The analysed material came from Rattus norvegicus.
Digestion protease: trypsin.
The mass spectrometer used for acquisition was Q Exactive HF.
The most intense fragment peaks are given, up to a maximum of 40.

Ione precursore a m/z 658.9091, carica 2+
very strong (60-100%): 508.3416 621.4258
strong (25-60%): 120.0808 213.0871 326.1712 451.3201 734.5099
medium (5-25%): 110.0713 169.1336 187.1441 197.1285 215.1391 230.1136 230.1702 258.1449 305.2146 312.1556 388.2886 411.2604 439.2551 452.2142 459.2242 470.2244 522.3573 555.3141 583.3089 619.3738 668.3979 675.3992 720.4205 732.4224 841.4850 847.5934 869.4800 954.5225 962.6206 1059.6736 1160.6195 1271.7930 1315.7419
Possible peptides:
  SGLPDLILGK[TMTpro] [firm]
Calculated mass: 1315.8036 Da | Matched intensity: 63% | Cleavages seen: 7 of 9 | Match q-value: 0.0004 | Residues whose order the peaks leave open: S1-L3
Peak annotations: 451.3201 = y1+, 508.3416 = y2+, 621.4258 = y3+, 734.5099 = y4+, 847.5934 = y5+, 962.6206 = y6+, 1059.6736 = y7+, 258.1449 = b3+, 470.2244 = b5+, 583.3089 = b6+, 452.2142 = b5-H2O+, 555.3141 = a6+, 213.0871 = int. PD, 326.1712 = int. LPD, 439.2551 = int. LPDL, 305.2146 = intact tag